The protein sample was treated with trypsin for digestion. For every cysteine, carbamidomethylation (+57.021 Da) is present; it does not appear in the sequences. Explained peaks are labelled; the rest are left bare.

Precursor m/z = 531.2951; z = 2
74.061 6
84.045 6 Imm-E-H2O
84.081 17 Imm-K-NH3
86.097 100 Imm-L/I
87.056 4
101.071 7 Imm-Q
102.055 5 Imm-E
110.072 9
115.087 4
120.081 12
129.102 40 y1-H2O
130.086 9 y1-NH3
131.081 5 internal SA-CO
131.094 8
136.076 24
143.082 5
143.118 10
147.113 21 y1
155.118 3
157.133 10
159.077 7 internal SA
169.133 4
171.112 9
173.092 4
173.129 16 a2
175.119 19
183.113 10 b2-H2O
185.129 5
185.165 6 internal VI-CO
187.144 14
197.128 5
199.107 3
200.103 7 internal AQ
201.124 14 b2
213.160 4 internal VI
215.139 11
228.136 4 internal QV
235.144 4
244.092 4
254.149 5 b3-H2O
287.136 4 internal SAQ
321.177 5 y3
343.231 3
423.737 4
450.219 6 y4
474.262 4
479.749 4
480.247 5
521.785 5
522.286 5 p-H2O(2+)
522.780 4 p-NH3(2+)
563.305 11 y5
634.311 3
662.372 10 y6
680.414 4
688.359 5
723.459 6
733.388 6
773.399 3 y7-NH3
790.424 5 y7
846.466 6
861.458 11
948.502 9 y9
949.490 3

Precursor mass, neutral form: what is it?
M = (m/z − 1.00728) × 2 = 1060.576 Da.

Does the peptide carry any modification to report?
Modifications to report: none.

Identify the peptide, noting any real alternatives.
LSAQVIESSK
How sure: secure
Also possible: none close

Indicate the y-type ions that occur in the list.
y1, y3, y4, y5, y6, y7 and y9.